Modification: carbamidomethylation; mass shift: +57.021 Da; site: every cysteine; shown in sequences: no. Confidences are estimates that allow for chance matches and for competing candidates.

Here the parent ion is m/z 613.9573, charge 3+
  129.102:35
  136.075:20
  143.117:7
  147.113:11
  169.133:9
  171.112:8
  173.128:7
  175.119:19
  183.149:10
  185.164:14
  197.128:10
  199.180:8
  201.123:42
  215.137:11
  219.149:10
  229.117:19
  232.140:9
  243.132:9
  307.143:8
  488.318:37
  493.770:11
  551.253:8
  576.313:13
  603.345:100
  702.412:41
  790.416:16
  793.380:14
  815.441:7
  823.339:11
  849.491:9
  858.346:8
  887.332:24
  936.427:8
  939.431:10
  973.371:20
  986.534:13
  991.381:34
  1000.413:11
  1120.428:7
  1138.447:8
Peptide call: ETAKTDDDDFVDSLLR 0.90
Modifications: none
Calculated mass: 1838.8534 Da
Share of listed intensity explained: 47%
Cleavages seen: 5 of 15
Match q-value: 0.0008
Annotated peaks:
173.128  int. SL-CO
175.119  y1+
201.123  int. SL
488.318  y4+
603.345  y5+
702.412  y6+
858.346  b8-H2O+
973.371  b9-H2O+
991.381  b9+
1138.447  b10+

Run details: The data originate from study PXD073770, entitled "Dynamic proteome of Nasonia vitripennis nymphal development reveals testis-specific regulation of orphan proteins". Sample origin: Nasonia vitripennis. Peptides were generated by digestion with trypsin. Analysis was carried out on Q Exactive HF.